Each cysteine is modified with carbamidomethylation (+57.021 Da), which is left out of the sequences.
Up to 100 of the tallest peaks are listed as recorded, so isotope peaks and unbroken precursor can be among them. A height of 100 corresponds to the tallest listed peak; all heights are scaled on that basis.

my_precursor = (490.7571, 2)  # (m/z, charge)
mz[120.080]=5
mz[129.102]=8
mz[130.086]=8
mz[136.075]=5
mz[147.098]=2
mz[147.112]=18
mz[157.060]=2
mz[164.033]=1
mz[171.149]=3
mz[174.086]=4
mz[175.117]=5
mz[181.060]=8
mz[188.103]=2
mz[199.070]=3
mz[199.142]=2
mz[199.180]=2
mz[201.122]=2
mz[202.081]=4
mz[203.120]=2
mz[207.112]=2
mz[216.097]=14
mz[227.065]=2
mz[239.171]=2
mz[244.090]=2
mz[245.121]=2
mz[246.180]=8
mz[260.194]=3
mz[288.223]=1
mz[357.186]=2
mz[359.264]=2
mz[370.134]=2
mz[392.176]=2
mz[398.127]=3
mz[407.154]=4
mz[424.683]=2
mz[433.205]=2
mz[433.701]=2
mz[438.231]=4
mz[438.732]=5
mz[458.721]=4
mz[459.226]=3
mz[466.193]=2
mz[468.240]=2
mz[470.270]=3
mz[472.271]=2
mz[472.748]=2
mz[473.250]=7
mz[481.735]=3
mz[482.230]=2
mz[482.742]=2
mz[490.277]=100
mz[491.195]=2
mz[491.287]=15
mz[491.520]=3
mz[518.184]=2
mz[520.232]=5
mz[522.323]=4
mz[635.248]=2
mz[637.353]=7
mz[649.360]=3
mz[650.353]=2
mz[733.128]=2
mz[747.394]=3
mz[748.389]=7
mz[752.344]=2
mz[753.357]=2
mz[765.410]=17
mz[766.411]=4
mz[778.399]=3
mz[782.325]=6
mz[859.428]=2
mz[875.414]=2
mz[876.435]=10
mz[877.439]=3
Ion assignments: y1 = 147.112 | y2 = 246.180 | y3 = 359.264 | y4 = 522.323 | y5 = 637.353 | y6 = 765.410 | b2 = 216.097 | y1-H2O = 129.102 | y1-NH3 = 130.086 | y6-H2O = 747.394 | y6-NH3 = 748.389 | y7-NH3 = 876.435 | y7-H2O^2 = 438.231 | b2-NH3 = 199.070 | a2 = 188.103 | internal QD = 244.090 | internal DYL = 392.176 | internal QDY = 407.154 | imm. Y = 136.075 | y6 13C = 766.411 | y7-NH3 13C = 877.439
Putative peptide: SQQDYLVK (confidence 99%)
PTMs: none
Molecular formula: C43H69N11O15
Calculated mass: 979.4975 Da
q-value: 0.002
Order not fixed by the main ion series: S1-Q2

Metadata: The sample was sourced from Caenorhabditis elegans. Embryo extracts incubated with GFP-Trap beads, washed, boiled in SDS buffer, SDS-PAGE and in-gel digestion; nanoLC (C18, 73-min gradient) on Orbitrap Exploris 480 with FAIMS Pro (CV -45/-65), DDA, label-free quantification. Sample conditions: material: embryos; treatment: heat stress (26 °C); extract: GFP-Trap immunoprecipitation. Digestion of the proteins employed trypsin. The spectra come from Orbitrap Exploris 480, and fragmentation was by HCD.